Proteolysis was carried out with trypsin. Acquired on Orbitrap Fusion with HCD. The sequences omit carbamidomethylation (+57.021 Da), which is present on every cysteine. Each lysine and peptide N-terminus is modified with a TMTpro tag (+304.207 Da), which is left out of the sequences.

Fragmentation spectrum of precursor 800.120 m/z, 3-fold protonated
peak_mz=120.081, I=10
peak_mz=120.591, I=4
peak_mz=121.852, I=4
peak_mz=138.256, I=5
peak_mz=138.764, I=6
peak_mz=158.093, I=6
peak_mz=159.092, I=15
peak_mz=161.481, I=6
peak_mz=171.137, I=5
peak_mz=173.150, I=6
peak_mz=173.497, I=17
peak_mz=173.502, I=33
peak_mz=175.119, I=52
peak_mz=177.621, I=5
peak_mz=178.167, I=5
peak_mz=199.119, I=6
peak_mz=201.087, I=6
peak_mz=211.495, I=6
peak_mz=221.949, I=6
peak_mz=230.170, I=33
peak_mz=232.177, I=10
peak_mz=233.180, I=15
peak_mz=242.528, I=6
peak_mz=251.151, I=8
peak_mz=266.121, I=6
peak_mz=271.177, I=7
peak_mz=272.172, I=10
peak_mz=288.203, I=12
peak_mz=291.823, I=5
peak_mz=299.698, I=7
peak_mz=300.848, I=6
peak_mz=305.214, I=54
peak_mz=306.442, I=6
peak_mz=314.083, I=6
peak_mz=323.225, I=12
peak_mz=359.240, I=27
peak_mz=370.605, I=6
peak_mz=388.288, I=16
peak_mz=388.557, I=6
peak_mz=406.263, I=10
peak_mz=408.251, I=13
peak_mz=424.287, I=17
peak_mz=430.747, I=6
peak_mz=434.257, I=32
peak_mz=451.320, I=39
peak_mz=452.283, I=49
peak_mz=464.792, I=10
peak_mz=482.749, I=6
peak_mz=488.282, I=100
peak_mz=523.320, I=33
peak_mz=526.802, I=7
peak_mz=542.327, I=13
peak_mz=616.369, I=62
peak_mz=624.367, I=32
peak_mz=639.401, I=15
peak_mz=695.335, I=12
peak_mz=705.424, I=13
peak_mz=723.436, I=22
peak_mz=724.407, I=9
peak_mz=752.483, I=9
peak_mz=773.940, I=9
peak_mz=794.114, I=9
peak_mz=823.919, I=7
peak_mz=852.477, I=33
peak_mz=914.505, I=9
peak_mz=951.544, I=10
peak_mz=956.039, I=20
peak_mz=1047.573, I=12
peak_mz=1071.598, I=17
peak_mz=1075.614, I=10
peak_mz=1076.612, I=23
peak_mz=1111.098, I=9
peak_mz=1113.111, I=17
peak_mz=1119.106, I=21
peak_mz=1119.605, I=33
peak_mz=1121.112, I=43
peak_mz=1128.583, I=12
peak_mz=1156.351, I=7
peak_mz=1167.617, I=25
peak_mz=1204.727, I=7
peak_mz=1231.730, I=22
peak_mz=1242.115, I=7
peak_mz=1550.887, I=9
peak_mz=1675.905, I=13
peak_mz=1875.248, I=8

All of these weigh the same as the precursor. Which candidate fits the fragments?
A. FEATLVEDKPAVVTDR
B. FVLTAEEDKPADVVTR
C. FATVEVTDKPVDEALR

FATVEVTDKPVDEALR, listed as C. The b and y ion matches total 2 for A, 2 for B and 17 for C.

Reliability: firm, 99%
Identified fragments:
m/z 175.12: y1
m/z 288.20: y2
m/z 359.24: y3
m/z 488.28: y4
m/z 1231.73: y8
m/z 616.37: y8++
m/z 724.41: y10++
m/z 773.94: y11++
m/z 1675.91: y12
m/z 452.28: b1
m/z 523.32: b2
m/z 624.37: b3
m/z 723.44: b4
m/z 852.48: b5
m/z 951.54: b6
m/z 1167.62: b8
m/z 956.04: b12++
m/z 158.09: y1-NH3
m/z 271.18: y2-NH3
m/z 705.42: b4-H2O
m/z 1047.57: b14-NH3++
m/z 424.29: a1
m/z 794.11: precursor-H2O+++
m/z 201.09: int EA
m/z 120.08: Imm-F
m/z 305.21: whole tag